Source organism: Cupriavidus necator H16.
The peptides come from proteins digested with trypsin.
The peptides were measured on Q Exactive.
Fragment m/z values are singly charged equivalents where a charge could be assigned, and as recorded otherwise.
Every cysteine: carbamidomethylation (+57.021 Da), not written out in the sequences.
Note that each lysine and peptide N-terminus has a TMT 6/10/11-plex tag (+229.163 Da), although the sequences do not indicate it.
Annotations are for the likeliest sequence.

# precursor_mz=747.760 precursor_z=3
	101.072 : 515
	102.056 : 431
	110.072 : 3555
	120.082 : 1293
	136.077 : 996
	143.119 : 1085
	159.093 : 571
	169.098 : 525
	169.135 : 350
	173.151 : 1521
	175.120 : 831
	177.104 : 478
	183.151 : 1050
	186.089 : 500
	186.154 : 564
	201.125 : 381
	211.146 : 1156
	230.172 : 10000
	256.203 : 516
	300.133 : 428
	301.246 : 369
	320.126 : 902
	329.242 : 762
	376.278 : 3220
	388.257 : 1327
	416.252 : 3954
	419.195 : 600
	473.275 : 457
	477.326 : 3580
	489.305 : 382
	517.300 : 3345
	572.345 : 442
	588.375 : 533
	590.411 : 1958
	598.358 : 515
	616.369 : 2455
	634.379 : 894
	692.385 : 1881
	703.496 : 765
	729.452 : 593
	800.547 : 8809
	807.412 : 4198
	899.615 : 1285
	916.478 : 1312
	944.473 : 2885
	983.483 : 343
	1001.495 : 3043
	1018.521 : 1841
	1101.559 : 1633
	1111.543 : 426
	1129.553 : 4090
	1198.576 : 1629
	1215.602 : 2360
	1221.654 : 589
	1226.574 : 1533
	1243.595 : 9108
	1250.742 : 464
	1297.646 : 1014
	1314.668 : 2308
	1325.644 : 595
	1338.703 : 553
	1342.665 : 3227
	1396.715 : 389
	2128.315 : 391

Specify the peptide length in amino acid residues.
Its length is 16 residues.

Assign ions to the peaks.
376.278 [y1] | 477.326 [y2] | 590.411 [y3] | 703.496 [y4] | 800.547 [y5] | 899.615 [y6] | 329.242 [b1] | 692.385 [b4] | 807.412 [b5] | 944.473 [b6] | 1001.495 [b7] | 1129.553 [b8] | 1243.595 [b9] | 1342.665 [b10] | 983.483 [b7-H2O] | 1111.543 [b8-H2O] | 1226.574 [b9-NH3] | 1325.644 [b10-NH3] | 301.246 [a1] | 916.478 [a6] | 1101.559 [a8] | 1215.602 [a9] | 1314.668 [a10] | 183.151 [PL-CO internal] | 186.089 [GQ internal] | 211.146 [PL internal] | 300.133 [GQN internal] | 101.072 [Q immonium] | 110.072 [H immonium] | 120.082 [F immonium] | 230.172 [tag ion]

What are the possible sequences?
- VTFDDHGQNVVPLITK	99%

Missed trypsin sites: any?
None.

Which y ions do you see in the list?
y1, y2, y3, y4, y5 and y6.